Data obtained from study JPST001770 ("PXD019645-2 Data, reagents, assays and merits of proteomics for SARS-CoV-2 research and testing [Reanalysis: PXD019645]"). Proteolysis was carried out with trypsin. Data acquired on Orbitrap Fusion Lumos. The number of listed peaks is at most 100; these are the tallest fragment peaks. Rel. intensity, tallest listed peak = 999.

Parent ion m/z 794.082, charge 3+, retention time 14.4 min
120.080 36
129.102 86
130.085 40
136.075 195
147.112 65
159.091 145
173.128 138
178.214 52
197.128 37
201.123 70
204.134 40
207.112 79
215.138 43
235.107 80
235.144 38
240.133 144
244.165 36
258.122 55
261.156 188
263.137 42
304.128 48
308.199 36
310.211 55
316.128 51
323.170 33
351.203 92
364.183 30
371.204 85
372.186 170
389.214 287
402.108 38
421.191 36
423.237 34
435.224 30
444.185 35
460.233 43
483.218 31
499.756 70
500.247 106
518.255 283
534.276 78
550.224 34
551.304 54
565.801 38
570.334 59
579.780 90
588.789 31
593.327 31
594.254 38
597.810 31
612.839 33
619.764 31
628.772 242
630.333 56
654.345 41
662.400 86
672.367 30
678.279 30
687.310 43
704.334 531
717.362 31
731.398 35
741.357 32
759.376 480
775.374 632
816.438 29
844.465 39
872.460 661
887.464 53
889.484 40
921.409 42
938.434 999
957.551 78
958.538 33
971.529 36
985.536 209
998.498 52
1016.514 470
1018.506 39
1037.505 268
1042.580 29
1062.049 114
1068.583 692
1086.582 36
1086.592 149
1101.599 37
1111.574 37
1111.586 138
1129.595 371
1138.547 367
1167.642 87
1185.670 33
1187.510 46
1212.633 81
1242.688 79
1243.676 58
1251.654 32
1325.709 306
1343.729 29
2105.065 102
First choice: GSLPPQHGLELLTVYAWEQGGK [near certain]
Modified residues: none
Theoretical neutral mass: 2379.2223 Da
Share of listed intensity explained: 63%
Bonds covered: 15 of 21
Precursor neutral mass: 2379.224 Da
Order taken from the database: G1-L3, P4-H7, G8-L9
Peak annotations:
938.434: y8
775.374: y7
704.334: y6
1016.514: b10
1129.595: b11
1138.547: y10
1325.709: b13-18
389.214: y4
518.255: y5
1037.505: y9
136.075: Y immonium
261.156: y3
372.186: y4-17
159.091: W immonium
240.133: b3-18
1111.586: b11-18
173.128: SL-28 internal
1062.049: y19^2
500.247: y5-18
2105.065: y19-18
129.102: y1-18
371.204: y4-18
235.107: YA internal
207.112: YA-28 internal
1242.688: b12
201.123: SL internal
499.756: b10-18^2
147.112: y1
630.333: PPQHGL internal
258.122: AW internal
887.464: b9
998.498: b10-18
316.128: WE internal
215.138: LT internal
687.310: y6-17
460.233: PPQH internal
263.137: VY internal
921.409: y8-17
130.085: y1-17
204.134: y2
235.144: VY-28 internal
1101.599: a11
197.128: LT-18 internal
308.199: LPP internal
444.185: WEQ internal
323.170: PPQ internal
612.839: b12-18^2
717.362: b7
672.367: b13^2
364.183: TVY internal
435.224: TVYA internal
1343.729: b13